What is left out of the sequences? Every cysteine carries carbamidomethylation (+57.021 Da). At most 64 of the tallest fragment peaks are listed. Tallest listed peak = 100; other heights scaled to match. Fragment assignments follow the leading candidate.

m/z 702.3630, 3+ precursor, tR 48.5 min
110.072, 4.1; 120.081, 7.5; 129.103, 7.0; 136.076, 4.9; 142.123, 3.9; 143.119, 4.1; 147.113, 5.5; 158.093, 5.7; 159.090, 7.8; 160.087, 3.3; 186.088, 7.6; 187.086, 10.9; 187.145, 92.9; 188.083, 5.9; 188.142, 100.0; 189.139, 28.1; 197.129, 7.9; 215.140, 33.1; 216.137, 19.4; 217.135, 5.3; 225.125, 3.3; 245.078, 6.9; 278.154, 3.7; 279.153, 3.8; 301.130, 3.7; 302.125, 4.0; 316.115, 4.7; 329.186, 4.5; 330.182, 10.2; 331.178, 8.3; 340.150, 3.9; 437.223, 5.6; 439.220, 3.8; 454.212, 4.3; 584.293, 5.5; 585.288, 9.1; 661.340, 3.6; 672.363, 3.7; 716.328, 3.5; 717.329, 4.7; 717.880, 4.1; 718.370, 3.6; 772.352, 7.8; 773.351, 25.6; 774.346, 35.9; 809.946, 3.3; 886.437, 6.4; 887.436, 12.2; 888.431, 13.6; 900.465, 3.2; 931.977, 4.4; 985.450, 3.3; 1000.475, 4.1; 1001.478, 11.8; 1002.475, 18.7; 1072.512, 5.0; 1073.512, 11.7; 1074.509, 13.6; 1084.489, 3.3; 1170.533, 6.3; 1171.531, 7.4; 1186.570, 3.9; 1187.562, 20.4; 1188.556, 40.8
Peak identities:
147.113  y1 +K
278.154  y2 +M
900.465  y8
661.340  y12++
717.880  y13++ +I
809.946  y15++ +AL
931.977  y17++ +DE
129.103  y1-H2O
584.293  y5-NH3
225.125  b2-H2O
340.150  b3-H2O
215.140  a2
110.072  imm H
Hits:
#1 EIDEALINGHIDIAVHSMK (90%)
Elemental formula: C91H149N25O30S; Monoisotopic mass: 2104.0623 Da; Precursor error: +2.3 ppm; Share of listed intensity explained: 12%; Backbone bonds with an ion: 7 of 18; Measured neutral mass: 2104.067 Da

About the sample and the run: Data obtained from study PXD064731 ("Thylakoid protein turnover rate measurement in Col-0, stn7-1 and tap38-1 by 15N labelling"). Sample organism: Arabidopsis thaliana. Recorded for this sample: strain: Col-0; genotype: wild type; treatment: 15N metabolic labelling. Digestion was done with trypsin. Instrument: Orbitrap Exploris 240; fragmentation: HCD.